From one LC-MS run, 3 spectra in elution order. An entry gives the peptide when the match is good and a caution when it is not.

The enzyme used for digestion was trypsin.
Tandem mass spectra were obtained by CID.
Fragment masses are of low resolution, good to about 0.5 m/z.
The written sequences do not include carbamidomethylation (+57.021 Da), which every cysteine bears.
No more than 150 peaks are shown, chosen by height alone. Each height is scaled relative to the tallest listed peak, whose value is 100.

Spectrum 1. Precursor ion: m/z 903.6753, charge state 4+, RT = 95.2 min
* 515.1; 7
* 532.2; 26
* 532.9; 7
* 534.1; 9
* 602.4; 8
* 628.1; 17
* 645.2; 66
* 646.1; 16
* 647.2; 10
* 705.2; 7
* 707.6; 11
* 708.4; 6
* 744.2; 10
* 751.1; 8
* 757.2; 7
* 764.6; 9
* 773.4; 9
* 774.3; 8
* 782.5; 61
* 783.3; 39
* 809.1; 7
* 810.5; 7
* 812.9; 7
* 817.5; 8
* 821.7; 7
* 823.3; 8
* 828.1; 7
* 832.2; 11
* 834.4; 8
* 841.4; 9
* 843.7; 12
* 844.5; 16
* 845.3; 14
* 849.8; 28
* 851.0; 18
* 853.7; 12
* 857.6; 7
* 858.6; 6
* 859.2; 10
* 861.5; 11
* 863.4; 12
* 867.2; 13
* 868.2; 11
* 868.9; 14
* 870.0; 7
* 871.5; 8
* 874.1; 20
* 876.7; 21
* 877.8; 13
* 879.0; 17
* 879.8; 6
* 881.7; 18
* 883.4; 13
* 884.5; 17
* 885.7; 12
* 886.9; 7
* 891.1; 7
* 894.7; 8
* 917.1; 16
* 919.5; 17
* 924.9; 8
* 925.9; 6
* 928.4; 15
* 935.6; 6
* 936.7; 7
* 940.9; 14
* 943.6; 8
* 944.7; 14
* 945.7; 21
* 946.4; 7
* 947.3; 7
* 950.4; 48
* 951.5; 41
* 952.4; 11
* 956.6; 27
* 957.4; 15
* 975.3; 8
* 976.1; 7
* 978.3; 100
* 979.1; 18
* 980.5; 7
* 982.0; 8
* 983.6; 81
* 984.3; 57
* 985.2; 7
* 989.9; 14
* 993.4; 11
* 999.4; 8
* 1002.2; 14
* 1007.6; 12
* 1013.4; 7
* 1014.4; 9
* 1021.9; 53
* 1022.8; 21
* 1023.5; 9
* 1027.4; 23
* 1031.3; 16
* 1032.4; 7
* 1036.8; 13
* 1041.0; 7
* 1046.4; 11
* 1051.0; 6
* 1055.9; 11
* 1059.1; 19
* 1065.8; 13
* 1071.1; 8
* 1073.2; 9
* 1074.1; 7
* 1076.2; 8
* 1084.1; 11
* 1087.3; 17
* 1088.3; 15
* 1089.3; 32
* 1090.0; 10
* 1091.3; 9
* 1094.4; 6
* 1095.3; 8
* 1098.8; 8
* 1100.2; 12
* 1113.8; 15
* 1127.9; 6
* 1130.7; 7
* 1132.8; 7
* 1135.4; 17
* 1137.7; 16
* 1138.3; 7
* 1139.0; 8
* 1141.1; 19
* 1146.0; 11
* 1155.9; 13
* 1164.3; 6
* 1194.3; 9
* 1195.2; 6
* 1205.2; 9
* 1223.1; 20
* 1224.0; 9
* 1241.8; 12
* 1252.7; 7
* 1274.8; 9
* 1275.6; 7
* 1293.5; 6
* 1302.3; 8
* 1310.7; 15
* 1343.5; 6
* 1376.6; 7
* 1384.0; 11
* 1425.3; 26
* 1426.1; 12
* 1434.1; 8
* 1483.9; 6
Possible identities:
* AGAEGSSNVFSM(ox)FDQTQIQEFKEAFTVIDQNR isolated at M+1 [about even]
* AGAEGSSNVFSM(ox)FDQTQ(deam)IQEFKEAFTVIDQNR [less likely]
* AGAEGSSNVFSM(ox)FDQTQIQ(deam)EFKEAFTVIDQNR [less likely]
Precursor neutral mass: 3610.672 Da (M+1 peak)
Explained peaks (best match): y4 = 532.2 | y5 = 645.2 | y5 isotope = 646.1 | y6 = 744.2 | b9 = 773.4 | b16++ = 823.3 | y16++ = 983.6 | b11 = 1007.6 | b21++ = 1146.0 | b23++ = 1274.8 | b26++ = 1434.1 | b27++ = 1483.9

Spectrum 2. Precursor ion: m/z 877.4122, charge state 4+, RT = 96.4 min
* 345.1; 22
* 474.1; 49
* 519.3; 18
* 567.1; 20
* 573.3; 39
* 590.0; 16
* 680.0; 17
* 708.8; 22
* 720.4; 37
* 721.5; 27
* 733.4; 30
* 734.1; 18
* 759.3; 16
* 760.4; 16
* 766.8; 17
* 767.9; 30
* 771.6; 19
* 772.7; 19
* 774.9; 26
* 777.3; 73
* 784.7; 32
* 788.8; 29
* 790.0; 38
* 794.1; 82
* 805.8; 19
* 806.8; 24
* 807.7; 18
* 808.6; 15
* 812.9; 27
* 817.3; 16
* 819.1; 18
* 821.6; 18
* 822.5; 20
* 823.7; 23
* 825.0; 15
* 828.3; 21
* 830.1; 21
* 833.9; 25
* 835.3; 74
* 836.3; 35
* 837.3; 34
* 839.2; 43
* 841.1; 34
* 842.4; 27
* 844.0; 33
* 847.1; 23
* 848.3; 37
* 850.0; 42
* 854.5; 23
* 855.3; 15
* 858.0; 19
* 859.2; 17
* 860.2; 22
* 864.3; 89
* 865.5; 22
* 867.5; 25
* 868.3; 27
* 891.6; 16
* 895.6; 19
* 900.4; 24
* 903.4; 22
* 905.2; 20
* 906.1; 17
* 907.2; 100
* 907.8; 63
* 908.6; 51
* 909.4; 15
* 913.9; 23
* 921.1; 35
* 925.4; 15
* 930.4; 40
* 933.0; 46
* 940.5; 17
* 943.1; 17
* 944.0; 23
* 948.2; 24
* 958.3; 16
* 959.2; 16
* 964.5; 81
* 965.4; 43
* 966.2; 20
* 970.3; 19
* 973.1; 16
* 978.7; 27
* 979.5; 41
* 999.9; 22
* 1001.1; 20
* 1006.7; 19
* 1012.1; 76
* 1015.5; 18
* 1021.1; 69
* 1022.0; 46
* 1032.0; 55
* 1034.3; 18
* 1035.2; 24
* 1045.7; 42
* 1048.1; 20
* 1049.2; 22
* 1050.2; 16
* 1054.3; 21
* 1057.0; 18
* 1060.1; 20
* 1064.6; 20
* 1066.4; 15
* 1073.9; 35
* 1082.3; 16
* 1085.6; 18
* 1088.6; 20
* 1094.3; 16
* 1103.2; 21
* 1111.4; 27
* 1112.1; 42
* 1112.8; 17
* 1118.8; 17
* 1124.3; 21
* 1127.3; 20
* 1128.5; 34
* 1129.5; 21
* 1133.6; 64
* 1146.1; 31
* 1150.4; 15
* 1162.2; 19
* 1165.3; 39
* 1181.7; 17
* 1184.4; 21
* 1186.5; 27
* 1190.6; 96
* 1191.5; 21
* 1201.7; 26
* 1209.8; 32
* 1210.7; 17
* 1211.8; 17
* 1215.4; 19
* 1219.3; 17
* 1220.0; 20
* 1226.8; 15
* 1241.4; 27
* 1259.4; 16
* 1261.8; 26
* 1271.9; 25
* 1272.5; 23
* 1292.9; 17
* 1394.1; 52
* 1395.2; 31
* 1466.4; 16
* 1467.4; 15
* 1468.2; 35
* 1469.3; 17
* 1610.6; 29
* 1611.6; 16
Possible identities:
* IEFEQFLPMMQAISNN(deam)KDQGGYEDFVEGLR [about even]
* IEFEQFLPMMQ(deam)AISNNKDQGGYEDFVEGLR [less likely]
* IEFEQFLPMMQAISN(deam)NKDQGGYEDFVEGLR [less likely]
The peaks do not settle the modification site.
Precursor neutral mass: 3505.620 Da
Explained peaks (best match): y3 = 345.1 | y4 = 474.1 | b4 = 519.3 | y5 = 573.3 | y6 = 720.4 | b6 = 794.1 | y7-H2O = 817.3 | y7 = 835.3 | y7 isotope = 836.3 | y15++ = 864.3 | b7 = 907.2 | y16++ = 921.1 | y8 = 964.5 | y8 isotope = 965.4 | b17++ = 1012.1 | y18++ = 1021.1 | y19++ = 1057.0 | y9 = 1127.3 | b19++ = 1133.6 | b20++ = 1162.2 | y10 = 1184.4 | y21++ = 1186.5 | b21++ = 1190.6 | y11 = 1241.4 | b24++ = 1394.1

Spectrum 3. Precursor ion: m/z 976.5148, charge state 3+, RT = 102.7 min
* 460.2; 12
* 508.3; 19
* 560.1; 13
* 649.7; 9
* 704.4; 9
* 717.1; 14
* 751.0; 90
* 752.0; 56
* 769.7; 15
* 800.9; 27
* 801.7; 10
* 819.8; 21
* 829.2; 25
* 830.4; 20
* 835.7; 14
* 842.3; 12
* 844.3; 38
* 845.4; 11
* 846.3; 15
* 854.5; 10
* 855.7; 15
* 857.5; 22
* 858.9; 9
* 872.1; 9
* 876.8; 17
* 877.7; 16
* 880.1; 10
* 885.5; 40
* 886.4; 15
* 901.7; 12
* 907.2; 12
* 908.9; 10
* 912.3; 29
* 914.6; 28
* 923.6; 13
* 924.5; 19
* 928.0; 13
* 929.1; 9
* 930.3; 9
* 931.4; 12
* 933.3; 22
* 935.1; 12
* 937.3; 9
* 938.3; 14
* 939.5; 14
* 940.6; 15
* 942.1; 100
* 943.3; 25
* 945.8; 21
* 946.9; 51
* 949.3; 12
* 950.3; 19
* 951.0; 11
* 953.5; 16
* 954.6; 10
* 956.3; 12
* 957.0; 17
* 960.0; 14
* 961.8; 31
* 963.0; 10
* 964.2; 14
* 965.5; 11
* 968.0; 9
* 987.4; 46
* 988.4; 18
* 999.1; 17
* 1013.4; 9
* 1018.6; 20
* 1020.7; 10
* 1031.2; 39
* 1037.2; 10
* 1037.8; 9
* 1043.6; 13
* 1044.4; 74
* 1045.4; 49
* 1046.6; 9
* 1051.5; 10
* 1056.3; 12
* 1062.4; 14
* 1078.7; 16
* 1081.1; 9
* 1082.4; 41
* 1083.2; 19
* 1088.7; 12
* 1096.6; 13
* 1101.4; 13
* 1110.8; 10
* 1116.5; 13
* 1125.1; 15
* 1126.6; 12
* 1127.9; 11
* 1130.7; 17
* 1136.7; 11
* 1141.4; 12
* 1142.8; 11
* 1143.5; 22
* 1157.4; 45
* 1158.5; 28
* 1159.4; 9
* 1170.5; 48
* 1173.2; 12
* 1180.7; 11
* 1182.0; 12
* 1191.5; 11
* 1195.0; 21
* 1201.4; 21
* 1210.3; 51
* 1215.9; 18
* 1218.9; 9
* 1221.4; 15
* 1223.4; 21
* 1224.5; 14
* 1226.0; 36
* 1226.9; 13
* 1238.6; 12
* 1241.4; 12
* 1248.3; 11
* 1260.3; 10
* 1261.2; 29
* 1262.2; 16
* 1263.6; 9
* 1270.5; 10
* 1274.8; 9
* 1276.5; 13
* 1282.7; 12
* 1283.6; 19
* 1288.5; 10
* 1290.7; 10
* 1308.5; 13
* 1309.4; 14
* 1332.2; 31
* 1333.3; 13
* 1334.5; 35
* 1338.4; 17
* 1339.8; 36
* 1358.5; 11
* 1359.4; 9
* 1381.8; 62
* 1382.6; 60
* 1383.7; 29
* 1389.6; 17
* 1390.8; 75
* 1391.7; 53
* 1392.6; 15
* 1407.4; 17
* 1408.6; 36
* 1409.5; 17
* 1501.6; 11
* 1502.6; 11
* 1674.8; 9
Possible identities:
* IQLINNMLDKVNEMIIGGGM(ox)AFTFLK isolated at M+1 [highly likely]
Elemental formula: C131H216N32O37S3
Theoretical neutral mass: 2925.5166 Da
Precursor neutral mass: 2926.523 Da (M+1 peak)
Explained peaks: y4 = 508.3 | b15++ = 885.5 | b16++ = 942.1 | y9 = 987.4 | y9 isotope = 988.4 | b18++ = 999.1 | y10 = 1044.4 | y10 isotope = 1045.4 | b21++ = 1136.7 | y11 = 1157.4 | y11 isotope = 1158.5 | y21++ = 1173.2 | b22++ = 1210.3 | y12 = 1270.5 | b11 = 1282.7 | b24++ = 1334.5 | b25-H2O++ = 1381.8 | b25++ = 1390.8 | y25++ = 1407.4